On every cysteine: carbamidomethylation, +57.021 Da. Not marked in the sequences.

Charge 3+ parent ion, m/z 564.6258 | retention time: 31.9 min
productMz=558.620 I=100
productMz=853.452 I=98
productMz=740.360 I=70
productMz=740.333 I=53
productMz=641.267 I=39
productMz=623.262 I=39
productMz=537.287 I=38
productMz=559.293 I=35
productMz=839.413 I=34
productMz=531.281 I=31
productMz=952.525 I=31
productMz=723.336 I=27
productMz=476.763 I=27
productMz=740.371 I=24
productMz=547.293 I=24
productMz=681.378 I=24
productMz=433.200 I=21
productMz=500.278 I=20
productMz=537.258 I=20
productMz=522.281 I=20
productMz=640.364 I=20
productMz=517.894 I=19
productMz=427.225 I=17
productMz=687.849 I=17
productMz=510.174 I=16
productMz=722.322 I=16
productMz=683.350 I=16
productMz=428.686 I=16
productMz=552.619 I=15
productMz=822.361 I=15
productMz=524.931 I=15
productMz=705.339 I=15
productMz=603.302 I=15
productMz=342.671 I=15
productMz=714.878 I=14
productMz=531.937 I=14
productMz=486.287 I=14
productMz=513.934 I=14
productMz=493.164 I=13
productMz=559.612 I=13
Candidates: {"EHM[+15.9949]NLVVIGHIDNGK": 0.99}
Formula: C72H118N22O23S
Calculated mass: 1690.8461 Da
Explained intensity: 53%
Bonds covered: 7 of 14
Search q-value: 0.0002
Protein match: Elongation factor 1-alpha (tuf, A0ABY6HQ50)
Location: 6-20
Protein's organism: Candidatus Lokiarchaeum
Neutral mass: 1690.856 Da
Interpreted peaks: {"y(8)^2": 427.225, "y(4)": 433.200, "y(9)^2": 476.763, "b(4)-18": 510.174, "p-18^3": 558.620, "b(5)-18": 623.262, "b(5)": 641.267, "y(6)": 683.350, "b(12)^2": 687.849, "b(6)-18": 722.322, "y(7)-17": 723.336, "b(6)": 740.333, "y(7)": 740.371, "b(7)": 839.413, "y(8)": 853.452, "y(9)": 952.525}

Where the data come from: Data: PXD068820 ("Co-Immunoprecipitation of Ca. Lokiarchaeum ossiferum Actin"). The sample material stems from Candidatus Lokiarchaeum ossiferum. Experimental condition: material: formaldehyde-crosslinked cell lysate; treatment: anti-Lokiactin antibody pull-down; extract: immunoprecipitation, on-bead digest. The digesting enzyme was trypsin. Tandem mass spectra were obtained on timsTOF HT.